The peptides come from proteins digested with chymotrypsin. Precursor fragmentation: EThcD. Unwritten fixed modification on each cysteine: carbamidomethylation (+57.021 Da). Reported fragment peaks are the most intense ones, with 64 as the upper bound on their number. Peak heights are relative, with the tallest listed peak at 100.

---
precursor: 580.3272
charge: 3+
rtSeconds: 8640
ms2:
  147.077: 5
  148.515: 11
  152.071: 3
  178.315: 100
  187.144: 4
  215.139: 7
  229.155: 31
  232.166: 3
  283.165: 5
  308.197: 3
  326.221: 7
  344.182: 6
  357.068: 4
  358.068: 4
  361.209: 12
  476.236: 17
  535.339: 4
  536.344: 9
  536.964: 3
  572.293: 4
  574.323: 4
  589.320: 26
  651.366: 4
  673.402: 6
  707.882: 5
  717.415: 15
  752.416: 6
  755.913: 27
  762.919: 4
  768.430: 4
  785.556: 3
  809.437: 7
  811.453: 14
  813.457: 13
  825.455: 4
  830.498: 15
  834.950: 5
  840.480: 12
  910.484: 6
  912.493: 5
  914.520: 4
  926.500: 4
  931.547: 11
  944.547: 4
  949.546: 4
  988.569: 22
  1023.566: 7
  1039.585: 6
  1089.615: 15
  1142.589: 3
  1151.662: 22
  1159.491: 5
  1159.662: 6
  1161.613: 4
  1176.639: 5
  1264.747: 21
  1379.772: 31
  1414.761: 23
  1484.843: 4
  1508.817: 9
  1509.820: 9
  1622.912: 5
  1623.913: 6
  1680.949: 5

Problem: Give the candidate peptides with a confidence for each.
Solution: TLEDLKITGTMPPLPL
How sure: high
Other candidates: none close

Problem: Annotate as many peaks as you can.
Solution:
m/z 229.155: y2
m/z 1379.772: z13
m/z 755.913: b14²⁺
m/z 589.320: c5
m/z 1414.761: c13
m/z 1151.662: z11
m/z 988.569: c9
m/z 1264.747: z12
m/z 476.236: c4
m/z 1089.615: c10
m/z 830.498: c7
m/z 717.415: c6
m/z 811.453: z15²⁺
m/z 361.209: c3
m/z 931.547: c8
m/z 536.344: y5
m/z 1509.820: z14+H
m/z 1508.817: z14
m/z 809.437: z8
m/z 1023.566: z10
m/z 215.139: b2
m/z 326.221: z3
m/z 344.182: b3
m/z 910.484: z9
m/z 1623.913: z15+H+i
m/z 1039.585: y10
m/z 752.416: z7
m/z 707.882: c13²⁺
m/z 1622.912: z15+H
m/z 762.919: y14²⁺
m/z 572.293: b5
m/z 187.144: a2
m/z 651.366: z6
m/z 768.430: y7
m/z 914.520: b8
m/z 926.500: y9
m/z 574.323: precursor-H2O³⁺
m/z 825.455: y8
m/z 232.166: c2
m/z 308.197: PPL internal

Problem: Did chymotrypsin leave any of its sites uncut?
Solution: The peptide has 2, after L2 and L5.

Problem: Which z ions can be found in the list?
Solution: z3, z6, z7, z8, z9, z10, z11, z12, z13, z14 and z15.

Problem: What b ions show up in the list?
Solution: b2, b3, b5, b8 and b14.